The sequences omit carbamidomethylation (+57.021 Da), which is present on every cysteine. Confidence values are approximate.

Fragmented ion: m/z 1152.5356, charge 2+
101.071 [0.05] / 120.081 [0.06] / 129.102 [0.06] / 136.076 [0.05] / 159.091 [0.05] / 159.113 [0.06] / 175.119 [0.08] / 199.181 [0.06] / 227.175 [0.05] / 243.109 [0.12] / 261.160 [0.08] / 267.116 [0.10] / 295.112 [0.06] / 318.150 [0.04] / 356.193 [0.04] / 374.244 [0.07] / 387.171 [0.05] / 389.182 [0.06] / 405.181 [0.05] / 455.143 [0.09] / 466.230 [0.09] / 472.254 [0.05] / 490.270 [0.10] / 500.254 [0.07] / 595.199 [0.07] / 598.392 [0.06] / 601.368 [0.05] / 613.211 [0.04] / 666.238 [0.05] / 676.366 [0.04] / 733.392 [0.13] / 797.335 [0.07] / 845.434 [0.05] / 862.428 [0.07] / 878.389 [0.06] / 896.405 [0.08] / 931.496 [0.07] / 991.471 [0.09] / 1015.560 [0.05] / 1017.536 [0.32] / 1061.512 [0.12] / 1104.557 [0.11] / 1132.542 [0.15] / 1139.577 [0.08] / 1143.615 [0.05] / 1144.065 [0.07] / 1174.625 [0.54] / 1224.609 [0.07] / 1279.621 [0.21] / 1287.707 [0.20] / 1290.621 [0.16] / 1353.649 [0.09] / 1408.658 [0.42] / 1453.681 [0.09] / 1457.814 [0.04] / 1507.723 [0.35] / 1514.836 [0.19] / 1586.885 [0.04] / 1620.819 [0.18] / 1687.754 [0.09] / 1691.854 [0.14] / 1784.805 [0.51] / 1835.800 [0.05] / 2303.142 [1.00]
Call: M(+15.99)FCGTALVEFASEEDAANVVK
P(correct): 0.90
Runners-up: none
Chemical formula: C99H154N24O35S2; Neutral mass: 2303.057 Da; Order not shown by the fragments: M1-F2, G4-T5, S12-E13, E14-D15, A16-K21
Ions assigned: 120.08 is immonium F, 129.10 is y1-18, 267.12 is a2, 295.11 is b2, 356.19 is internal AANV, 455.14 is b3, 595.20 is b5-18, 601.37 is y6, 613.21 is b5, 666.24 is b6-18, 797.34 is b7, 845.43 is y8, 878.39 is b8-18, 896.41 is b8, 1061.51 is y10, 1132.54 is y11, 1279.62 is y12, 1408.66 is y13, 1507.72 is y14, 1620.82 is y15, 1691.85 is y16

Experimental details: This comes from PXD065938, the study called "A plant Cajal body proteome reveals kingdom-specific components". The sample was taken from Nicotiana benthamiana. Sample details: material: leaf nuclear fractions and isolated Cajal bodies; extract: fluorescence-activated sorted nuclei and particles, crosslink reversed; method: label-free, Orbitrap Exploris 480, top20 HCD; pooled peak list. Proteins were cut into peptides with trypsin. Peaks come from MaxQuant's processed lists, in which most multiply charged fragments are given as 1+.